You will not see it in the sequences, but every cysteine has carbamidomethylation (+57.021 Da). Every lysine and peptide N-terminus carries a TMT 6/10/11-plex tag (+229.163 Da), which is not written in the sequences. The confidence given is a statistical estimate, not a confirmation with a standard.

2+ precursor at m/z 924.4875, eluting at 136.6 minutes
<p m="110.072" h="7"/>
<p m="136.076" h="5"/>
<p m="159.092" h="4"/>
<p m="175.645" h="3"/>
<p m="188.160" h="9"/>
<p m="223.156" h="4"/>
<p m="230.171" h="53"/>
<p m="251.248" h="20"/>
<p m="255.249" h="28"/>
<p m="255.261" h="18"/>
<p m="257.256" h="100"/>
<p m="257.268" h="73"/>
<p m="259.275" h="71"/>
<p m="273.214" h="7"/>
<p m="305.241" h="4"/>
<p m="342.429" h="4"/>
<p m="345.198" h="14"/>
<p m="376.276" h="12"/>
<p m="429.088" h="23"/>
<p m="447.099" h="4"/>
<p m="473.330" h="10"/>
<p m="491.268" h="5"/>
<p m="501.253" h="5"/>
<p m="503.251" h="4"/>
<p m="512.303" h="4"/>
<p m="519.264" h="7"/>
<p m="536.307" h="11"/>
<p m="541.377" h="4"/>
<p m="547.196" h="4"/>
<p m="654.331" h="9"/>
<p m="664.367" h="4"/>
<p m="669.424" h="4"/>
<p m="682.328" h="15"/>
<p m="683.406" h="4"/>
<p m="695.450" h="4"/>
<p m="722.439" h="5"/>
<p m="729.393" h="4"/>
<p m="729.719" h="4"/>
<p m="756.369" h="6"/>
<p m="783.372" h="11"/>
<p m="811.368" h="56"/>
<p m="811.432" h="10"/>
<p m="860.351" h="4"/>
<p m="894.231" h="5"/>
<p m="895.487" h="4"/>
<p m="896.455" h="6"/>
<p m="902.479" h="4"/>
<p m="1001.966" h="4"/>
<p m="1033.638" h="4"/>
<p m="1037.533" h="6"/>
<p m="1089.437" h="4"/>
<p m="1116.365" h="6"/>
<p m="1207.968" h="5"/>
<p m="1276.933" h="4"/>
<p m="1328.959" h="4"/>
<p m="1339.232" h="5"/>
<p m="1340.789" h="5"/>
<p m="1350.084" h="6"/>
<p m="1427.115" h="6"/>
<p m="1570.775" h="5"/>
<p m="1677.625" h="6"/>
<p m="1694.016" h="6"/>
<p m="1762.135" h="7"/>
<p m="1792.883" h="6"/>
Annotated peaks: {"y1 +K": 376.276, "y2 +C": 536.307, "y3 +Q": 664.367, "y4 +F": 811.432, "b1 +D": 345.198, "b3 +SS": 519.264, "b4 +Y": 682.328, "b5 +E": 811.368, "b7 +LL": 1037.533, "b3-H2O": 501.253, "a3": 491.268, "a4": 654.331, "a5": 783.372, "Imm-Y": 136.076, "intact tag": 230.171}
Top candidate: DSSYELLFQCK (99%)
Elemental formula: C77[13C]8H132N16[15N]2O25S
Monoisotopic mass: 1846.9541 Da
Precursor mass error: +3.4 ppm
Share of listed intensity explained: 29%
Bonds covered: 8 of 10
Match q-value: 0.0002
Protein: Zona pellucida sperm-binding protein 4 (A0A3Q2FKU6)
Residues: 275-285
Protein's organism: Cyprinodon variegatus

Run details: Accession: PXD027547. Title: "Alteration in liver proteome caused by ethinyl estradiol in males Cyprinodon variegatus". Origin (species): Cyprinodon variegatus. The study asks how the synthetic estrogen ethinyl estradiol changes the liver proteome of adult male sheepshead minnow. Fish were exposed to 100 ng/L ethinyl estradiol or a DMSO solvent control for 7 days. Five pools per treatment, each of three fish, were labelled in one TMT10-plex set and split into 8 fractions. Experimental condition: run type: fraction series; material: liver; sex: male; TMT mix: 5 ethinyl estradiol 100 ng/L pools and 5 solvent control (DMSO) pools; time: 7 days exposure. The protein sample was treated with trypsin for digestion. Instrument = LTQ Orbitrap Elite.